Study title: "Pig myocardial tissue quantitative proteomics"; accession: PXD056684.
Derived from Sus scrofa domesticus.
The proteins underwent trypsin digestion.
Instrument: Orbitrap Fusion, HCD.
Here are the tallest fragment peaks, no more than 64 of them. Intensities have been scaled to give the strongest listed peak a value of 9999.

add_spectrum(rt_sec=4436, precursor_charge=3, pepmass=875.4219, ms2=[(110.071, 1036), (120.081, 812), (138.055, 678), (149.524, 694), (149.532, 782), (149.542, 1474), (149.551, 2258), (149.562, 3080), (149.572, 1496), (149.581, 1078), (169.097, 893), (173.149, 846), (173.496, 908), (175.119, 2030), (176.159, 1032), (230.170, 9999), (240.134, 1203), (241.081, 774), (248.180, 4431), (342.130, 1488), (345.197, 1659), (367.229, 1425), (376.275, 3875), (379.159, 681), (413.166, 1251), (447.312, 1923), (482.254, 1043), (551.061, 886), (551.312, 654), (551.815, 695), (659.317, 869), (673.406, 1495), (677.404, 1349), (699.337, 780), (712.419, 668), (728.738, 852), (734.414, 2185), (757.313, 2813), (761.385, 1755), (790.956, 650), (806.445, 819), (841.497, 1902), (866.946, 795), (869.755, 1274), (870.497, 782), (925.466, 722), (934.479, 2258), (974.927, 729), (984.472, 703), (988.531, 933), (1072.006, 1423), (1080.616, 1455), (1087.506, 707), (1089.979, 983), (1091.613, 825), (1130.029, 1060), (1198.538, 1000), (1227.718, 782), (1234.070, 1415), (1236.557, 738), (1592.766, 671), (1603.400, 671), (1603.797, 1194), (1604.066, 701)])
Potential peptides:
1) (+229.16)-HDC(+57.02)DLLREQ(+0.98)YEEETEAK(+229.16) | probable
Mods: a TMT 6/10/11-plex tag on the N-terminus, carbamidomethylation on C3, deamidation on Q9 and a TMT 6/10/11-plex tag on K17 | Chemical formula: C105[13C]8H176N26[15N]2O41S | Theoretical neutral mass: 2623.2478 Da | Mass error: -1.5 ppm | Explained intensity: 35% | Cleavages seen: 8 of 16 | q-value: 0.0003 | Precursor neutral mass: 2623.244 Da | Stretches of unproven order: C3-D4, L5-Q9, Y10-E12, T14-E15
Identified fragments:
  110.071 immonium H
  230.170 whole tag
  367.229 b1
  376.275 y1
  379.159 b4²⁺
  447.312 y2
  482.254 b2
  677.404 y4
  699.337 b9²⁺
  757.313 b4
  806.445 y5
  869.755 precursor-NH3³⁺
  925.466 y13-H2O²⁺
  934.479 y13²⁺
  1072.006 y15²⁺